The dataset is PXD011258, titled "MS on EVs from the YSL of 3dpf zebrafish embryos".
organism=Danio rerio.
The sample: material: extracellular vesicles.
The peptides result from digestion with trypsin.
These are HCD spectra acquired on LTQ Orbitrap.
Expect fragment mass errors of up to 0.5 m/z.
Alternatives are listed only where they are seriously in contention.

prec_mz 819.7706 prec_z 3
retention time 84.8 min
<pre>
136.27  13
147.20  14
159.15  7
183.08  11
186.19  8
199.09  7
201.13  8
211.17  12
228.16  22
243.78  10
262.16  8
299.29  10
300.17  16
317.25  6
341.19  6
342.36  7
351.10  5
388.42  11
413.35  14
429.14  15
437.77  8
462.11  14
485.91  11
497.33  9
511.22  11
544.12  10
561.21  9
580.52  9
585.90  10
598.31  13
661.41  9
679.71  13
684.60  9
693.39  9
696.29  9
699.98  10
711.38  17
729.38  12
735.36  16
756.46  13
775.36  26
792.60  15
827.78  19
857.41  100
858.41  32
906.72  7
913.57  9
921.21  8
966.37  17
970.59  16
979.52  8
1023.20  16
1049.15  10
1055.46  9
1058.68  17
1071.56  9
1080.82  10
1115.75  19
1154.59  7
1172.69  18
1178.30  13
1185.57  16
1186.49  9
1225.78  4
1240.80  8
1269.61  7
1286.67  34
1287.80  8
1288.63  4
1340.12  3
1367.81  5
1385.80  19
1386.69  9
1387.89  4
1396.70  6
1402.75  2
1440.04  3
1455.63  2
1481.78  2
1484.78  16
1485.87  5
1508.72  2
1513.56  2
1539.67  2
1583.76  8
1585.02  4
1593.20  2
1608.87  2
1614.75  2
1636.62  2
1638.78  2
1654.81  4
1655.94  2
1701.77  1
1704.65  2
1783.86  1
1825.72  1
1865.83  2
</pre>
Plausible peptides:
1. INNANFEAVVVTNTIPQEDKIK	99%
PTMs: none; Formula: C108H177N29O36; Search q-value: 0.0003; Protein: Ribose-phosphate pyrophosphokinase 1 (prps1a, Q4KME9); Species: Danio rerio; Order not shown by the fragments: P16-Q17, E18-D19, K20-I21
Fragment matches: 147.20 is y1 | 388.42 is y3 | 857.41 is y7 | 970.59 is y8 | 485.91 is y8²⁺ | 1071.56 is y9 | 1185.57 is y10 | 1286.67 is y11 | 1385.80 is y12 | 693.39 is y12²⁺ | 1484.78 is y13 | 792.60 is y14²⁺ | 1654.81 is y15 | 1783.86 is y16 | 966.37 is y17²⁺ | 1023.20 is y18²⁺ | 1058.68 is y19²⁺ | 1115.75 is y20²⁺ | 1172.69 is y21²⁺ | 228.16 is b2 | 342.36 is b3 | 413.35 is b4 | 913.57 is b17²⁺ | 1269.61 is y11-NH3 | 1367.81 is y12-H2O | 211.17 is b2-NH3 | 1055.46 is b10-NH3 | 1154.59 is b11-NH3 | 735.36 is b14-H2O²⁺ | 775.36 is a7 | 1583.76 is y14 or b15-NH3 | 858.41 is y7 M+1 | 1186.49 is y10 M+1 | 1287.80 is y11 M+1 | 1485.87 is y13 M+1 | 1655.94 is y15 M+1